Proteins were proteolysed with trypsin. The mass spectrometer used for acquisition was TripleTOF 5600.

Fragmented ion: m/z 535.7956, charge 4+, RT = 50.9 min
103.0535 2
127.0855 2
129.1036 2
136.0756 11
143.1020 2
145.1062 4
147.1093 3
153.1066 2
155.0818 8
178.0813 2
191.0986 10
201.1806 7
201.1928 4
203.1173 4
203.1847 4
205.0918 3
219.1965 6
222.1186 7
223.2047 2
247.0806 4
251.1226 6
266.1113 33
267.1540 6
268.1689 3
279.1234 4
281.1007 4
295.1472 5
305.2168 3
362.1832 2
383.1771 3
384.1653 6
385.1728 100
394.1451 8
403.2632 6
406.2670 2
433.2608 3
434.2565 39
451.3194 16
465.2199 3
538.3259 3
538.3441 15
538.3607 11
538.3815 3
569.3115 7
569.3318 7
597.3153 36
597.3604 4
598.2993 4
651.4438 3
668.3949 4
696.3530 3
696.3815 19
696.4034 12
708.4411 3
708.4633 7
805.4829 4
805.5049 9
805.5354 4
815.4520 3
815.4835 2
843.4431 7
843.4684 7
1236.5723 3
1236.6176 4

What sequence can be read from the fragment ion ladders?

Given a precursor m/z of 535.7956 and a charge of 4+, the neutral mass equals 2139.153 Da.

y ladder, read from the C-terminal end, beginning with water plus a proton (19.018):
y1 451.3194: +432.3016 = K(+304.21)
y2 538.3441: +87.0247 = S
y3 651.4438: +113.0997 = L/I
y4 708.4633: +57.0195 = G
y5 805.5049: +97.0416 = P
Going from the last y ion to the whole peptide (MH+): 1334.66 = a gap (residues unknown)

From a start of one proton (1.007), the b ions read from the N-terminal end:
b1 434.2565: +433.2492 = E with the terminal +304.21
b2 597.3153: +163.0588 = Y
b3 696.3815: +99.0662 = V
b4 843.4431: +147.0616 = F
b? 1236.5723: +393.1292 = a gap (residues unknown)

Joining the ladders at b 1236.5723 and y 805.5049: 99.09 = V

Combined: [iTRAQ8plex]-EYVF(393.1292 Da)VPGLSK[iTRAQ8plex]. These steps give only the mass of each gap. Mass does not tell L from I, so L stands for either.

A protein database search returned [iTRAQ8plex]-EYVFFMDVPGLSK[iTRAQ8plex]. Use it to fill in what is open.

393.1292: FMD, 393.136 by calculation
Whole peptide: calculated 2139.154 Da, measured 2139.153.

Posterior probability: 99%
Assigned peaks: 136.0756 is immonium Y; 403.2632 is y5(2+); 406.2670 is a1; 434.2565 is b1; 451.3194 is y1; 538.3441 is y2; 569.3318 is a2; 597.3153 is b2; 651.4438 is y3; 668.3949 is a3; 696.3815 is b3; 708.4633 is y4; 805.5049 is y5; 815.4520 is a4; 843.4431 is b4; 1236.5723 is b7